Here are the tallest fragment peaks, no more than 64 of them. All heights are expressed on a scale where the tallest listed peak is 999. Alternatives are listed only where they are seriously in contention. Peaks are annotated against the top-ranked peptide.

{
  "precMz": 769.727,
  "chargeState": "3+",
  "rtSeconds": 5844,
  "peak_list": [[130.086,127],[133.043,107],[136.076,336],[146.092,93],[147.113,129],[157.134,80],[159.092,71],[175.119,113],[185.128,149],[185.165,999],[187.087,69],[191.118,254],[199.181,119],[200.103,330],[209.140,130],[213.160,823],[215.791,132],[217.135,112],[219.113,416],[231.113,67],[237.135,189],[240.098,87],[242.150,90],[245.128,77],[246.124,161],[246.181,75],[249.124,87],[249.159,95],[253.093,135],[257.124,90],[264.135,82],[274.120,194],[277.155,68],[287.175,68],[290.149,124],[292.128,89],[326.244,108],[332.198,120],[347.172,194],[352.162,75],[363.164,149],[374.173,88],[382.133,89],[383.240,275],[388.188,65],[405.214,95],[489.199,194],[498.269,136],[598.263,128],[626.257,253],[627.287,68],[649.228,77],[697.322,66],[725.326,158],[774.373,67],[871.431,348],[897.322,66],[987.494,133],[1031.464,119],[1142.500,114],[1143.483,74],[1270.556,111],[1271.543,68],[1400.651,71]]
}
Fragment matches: y1 +K 147.113; y2 +V 246.181; y3 +H 383.240; y4 +D 498.269; y6 +FE 774.373; y7 +P 871.431; y8 +C[Carbamidomethyl] 1031.464; y11 +LQQ 1400.651; b2 +VL 213.160; b3 +I 326.244; y1-NH3 130.086; y9-NH3 1142.500; y10-NH3 1270.556; a2 185.165; internal AFA 290.149; internal IAF 332.198; internal FAQ 347.172; internal DHV 352.162; internal AQY 363.164; internal PFE 374.173; internal EDH 382.133; internal QYL 405.214; internal PFED 489.199; internal PFEDH 626.257; internal PFEDHV 725.326; imm C(cam) 133.043; imm Y 136.076
Leading candidate: VLIAFAQYLQQC[Carbamidomethyl]PFEDHVK picked at isotope +1
Match confidence: good, 90%
Other possibilities: none close
Formula: C107H160N26O29S
Calculated mass: 2305.1565 Da
Explained intensity: 56%
From protein: Albumin (ALB, P02768)
Protein positions: 47-65
Precursor neutral mass: 2306.159 Da (M+1 peak)

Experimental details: The origin of the sample is Homo sapiens. Fragmentation was done with HCD.